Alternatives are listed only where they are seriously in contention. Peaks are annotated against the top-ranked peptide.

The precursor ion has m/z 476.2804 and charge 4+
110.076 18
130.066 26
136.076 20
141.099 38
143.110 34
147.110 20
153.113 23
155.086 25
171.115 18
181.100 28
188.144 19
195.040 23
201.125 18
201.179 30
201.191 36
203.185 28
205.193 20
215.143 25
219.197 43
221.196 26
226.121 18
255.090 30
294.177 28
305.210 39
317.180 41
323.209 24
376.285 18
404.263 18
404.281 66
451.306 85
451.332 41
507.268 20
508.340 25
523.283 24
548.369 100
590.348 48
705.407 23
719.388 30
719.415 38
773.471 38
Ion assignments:
226.121	internal-PGA
305.210	whole tag
376.285	a1
404.281	b1
548.369	y2
719.415	b3
773.471	y5
Match: [iTRAQ8plex]-VWEPTLVPGAPK[iTRAQ8plex]
Confidence: 0.90
Mods: an iTRAQ 8-plex tag on the N-terminus and an iTRAQ 8-plex tag on K12
Chemical formula: C76[13C]14H144N20[15N]2O22
Calculated mass: 1901.1236 Da
Precursor error: -16.3 ppm
Backbone bonds with an ion: 4 of 11
Precursor neutral mass: 1901.092 Da

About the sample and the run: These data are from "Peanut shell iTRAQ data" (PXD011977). The biological material was derived from Arachis hypogaea. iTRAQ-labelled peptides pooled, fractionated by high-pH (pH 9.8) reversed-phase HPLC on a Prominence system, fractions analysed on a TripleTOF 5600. Cleavage enzyme: trypsin. The spectra were recorded on TripleTOF 5600.